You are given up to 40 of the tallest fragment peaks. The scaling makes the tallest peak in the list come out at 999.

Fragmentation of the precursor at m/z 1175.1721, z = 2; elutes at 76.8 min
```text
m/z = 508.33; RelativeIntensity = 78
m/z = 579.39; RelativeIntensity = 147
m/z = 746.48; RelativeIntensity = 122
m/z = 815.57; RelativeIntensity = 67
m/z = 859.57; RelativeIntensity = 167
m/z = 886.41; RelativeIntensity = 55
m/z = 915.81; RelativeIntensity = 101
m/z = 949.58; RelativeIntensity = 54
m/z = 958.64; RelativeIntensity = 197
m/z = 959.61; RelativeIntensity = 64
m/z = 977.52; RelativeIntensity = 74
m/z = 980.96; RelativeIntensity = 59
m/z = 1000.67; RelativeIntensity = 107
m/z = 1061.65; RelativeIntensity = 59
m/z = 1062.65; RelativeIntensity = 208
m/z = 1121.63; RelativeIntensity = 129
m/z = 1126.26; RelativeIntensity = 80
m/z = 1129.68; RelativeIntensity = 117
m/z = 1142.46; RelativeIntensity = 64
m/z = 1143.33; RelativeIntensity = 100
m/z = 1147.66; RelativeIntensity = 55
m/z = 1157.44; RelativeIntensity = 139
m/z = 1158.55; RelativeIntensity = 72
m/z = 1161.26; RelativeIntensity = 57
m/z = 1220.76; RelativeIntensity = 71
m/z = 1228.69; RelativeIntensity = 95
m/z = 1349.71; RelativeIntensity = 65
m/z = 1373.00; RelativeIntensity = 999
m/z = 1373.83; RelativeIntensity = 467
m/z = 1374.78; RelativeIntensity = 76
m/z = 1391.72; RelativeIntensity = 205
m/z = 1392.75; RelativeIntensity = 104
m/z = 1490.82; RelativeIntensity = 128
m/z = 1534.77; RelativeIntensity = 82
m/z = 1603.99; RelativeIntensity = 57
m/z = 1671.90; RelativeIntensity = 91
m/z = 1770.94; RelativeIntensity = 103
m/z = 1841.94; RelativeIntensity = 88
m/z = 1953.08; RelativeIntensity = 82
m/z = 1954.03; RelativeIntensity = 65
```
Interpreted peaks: 508.33 [y2], 579.39 [y3], 815.57 [y5], 886.41 [y6], 1000.67 [y7], 1129.68 [y8], 1228.69 [y9], 1391.72 [y10], 1490.82 [y11], 1603.99 [y12], 746.48 [b5], 859.57 [b6], 958.64 [b7], 1121.63 [b8], 1220.76 [b9], 1349.71 [b10], 1534.77 [b12], 1671.90 [b13], 1770.94 [b14], 1841.94 [b15], 959.61 [b7 iso1], 1392.75 [y10 iso1]
Likeliest peptide: (tmtpro)-GLEAALVYVENAHVAGK(tmtpro) [99%]
Modified residues: a TMTpro tag on the N-terminus and a TMTpro tag on K17 | Formula: C94[13C]14H175N23[15N]4O30 | Calculated mass: 2348.3349 Da | Error: -2.2 ppm | Backbone bonds with an ion: 11 of 16 | Protein match: Cytoskeleton-associated protein 5 (CKAP5, Q14008) | Organism: Homo sapiens | Precursor neutral mass: 2348.330 Da | Order not shown by the fragments: G1-A5, G16-K17

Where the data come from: The biological material was derived from Homo sapiens. HEK293T cells were subjected to Torin1 treatment or withdrawal of single amino acids, and newly synthesized proteins were labelled with azidohomoalanine, enriched on streptavidin and quantified by TMTpro 16plex. The sample: strain: HEK293T; material: cultured cells; extract: AHA-labelled newly synthesized proteins, streptavidin enrichment. Digestion protease: trypsin. Instrument = Orbitrap Fusion Lumos; fragmentation = CID. Fragment masses are of low resolution, good to about 0.5 m/z.